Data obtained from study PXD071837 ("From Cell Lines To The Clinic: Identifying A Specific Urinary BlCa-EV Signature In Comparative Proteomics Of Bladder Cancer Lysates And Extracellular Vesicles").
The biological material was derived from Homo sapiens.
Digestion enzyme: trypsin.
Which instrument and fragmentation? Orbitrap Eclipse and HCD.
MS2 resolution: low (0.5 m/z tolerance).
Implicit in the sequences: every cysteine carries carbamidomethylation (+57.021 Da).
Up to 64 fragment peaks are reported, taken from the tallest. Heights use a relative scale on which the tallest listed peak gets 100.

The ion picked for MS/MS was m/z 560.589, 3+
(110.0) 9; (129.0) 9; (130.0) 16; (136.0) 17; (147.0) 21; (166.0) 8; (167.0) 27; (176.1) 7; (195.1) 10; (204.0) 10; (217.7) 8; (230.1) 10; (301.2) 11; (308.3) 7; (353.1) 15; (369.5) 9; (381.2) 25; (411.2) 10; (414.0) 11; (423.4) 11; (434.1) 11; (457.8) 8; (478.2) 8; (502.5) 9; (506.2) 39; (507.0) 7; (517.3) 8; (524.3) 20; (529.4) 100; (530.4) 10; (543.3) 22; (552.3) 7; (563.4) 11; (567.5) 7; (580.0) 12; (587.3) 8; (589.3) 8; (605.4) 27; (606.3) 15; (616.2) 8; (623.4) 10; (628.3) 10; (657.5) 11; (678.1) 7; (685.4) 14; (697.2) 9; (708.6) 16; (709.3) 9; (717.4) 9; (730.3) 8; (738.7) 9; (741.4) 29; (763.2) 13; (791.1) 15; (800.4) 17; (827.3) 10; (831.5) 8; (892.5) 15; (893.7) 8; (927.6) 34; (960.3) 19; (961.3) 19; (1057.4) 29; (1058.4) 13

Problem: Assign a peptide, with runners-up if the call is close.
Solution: HTLATVPCDGCSYAK
P(correct): 99%
Alternative assignments: none found

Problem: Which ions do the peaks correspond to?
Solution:
ion	m/z
immonium Y	136.0
y1	147.0
y3	381.2
b5-H2O	506.2
b5-H2O M+1	507.0
b5	524.3
y9++	529.4
b6-H2O	605.4
b6	623.4
y5	628.3
y6	685.4
y7	800.4
y8	960.3
y9	1057.4
y9 M+1	1058.4